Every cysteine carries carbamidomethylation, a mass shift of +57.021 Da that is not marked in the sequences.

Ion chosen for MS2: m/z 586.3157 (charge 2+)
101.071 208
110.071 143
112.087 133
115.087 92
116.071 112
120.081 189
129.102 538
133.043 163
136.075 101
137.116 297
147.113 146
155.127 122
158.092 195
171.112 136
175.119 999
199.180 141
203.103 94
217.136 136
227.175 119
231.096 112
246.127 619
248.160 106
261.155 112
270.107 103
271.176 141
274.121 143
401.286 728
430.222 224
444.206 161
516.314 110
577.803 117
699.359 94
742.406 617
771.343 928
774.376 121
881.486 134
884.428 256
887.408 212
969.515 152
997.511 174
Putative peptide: CLRPEDILR (near certain, 99%)
Modifications: only the fixed ones | Error: -0.9 ppm | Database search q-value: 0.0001 | Protein: DNA-directed RNA polymerase I subunit RPA1 (POLR1A, O95602) | Species: Homo sapiens | Observed mass: 1170.617 Da
Interpreted peaks: 175.119 = y1; 771.343 = b6; 401.286 = y3; 246.127 = a2; 742.406 = y6; 884.428 = b7; 430.222 = b3; 158.092 = y1-NH3; 997.511 = b8; 133.043 = a1; 969.515 = a8; 274.121 = b2; 199.180 = int. IL-CO; 271.176 = y2-NH3; 881.486 = y7-NH3; 112.087 = immonium R-NH3; 227.175 = int. IL; 577.803 = parent-NH3 2+; 516.314 = y4

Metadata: The sample derives from Homo sapiens. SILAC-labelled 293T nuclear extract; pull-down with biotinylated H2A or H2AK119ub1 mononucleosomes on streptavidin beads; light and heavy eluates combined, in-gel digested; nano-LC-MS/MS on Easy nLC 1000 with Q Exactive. Sample conditions: strain: HEK293T; material: nuclear extract pull-down; extract: mononucleosome pull-down, in-gel digest; bait: H2AK119ub1 mononucleosome and unmodified H2A mononucleosome mixed. Enzymatic digestion was performed using trypsin. MS instrument: Q Exactive | fragmentation: HCD.